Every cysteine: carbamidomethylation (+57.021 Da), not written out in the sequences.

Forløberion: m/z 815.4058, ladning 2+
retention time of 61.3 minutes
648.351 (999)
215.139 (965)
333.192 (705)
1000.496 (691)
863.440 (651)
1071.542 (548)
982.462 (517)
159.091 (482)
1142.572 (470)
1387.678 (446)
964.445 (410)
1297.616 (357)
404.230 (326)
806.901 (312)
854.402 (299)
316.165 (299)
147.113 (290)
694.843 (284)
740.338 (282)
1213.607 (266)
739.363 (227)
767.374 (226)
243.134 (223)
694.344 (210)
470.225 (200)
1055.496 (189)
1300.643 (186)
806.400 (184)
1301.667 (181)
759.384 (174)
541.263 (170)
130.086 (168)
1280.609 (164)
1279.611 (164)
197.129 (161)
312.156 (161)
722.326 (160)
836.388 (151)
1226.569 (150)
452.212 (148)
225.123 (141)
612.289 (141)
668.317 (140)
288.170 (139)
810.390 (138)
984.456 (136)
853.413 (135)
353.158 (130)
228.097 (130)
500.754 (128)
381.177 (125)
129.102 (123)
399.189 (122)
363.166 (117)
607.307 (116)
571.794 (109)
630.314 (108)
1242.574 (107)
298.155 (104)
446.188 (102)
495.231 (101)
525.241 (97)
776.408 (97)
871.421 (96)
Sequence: EISSAAAHSQPFAWK - 99%
PTMs: none | Elemental formula: C74H108N20O22 | Monoisotopic mass: 1628.7947 Da | Bonds covered: 12 of 14 | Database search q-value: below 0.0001 | Taxon: Homo sapiens | Stretches of unproven order: E1-I2, P11-F12
Ion assignments: 129.102: y1-H2O | 130.086: y1-NH3 | 147.113: y1 | 159.091: imm. W | 215.139: a2 | 225.123: b2-H2O | 243.134: b2 | 312.156: b3-H2O | 316.165: y2-NH3 | 333.192: y2 | 353.158: HSQ internal | 399.189: b4-H2O | 404.230: y3 | 470.225: b5-H2O | 500.754: y8++ | 541.263: b6-H2O | 571.794: y10++ | 607.307: y11++ | 612.289: b7-H2O | 630.314: b7 | 648.351: y5 | 694.344: y13++ | 694.843: y13++ isotope | 759.384: y6-NH3 | 767.374: b8 | 776.408: y6 | 806.400: precursor-H2O++ | 806.901: precursor-NH3++ | 836.388: b9-H2O | 854.402: b9 | 863.440: y7 | 964.445: b10-H2O | 982.462: b10 | 1000.496: y8 | 1071.542: y9 | 1142.572: y10 | 1213.607: y11 | 1226.569: b12 | 1279.611: b13-H2O | 1280.609: b13-NH3 | 1297.616: b13 | 1300.643: y12 | 1387.678: y13

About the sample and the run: organism=Homo sapiens. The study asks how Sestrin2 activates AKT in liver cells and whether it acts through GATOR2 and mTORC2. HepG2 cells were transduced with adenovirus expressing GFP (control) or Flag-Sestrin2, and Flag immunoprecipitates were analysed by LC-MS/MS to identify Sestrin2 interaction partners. The sample was digested using trypsin. Which instrument and fragmentation? Orbitrap Fusion and HCD.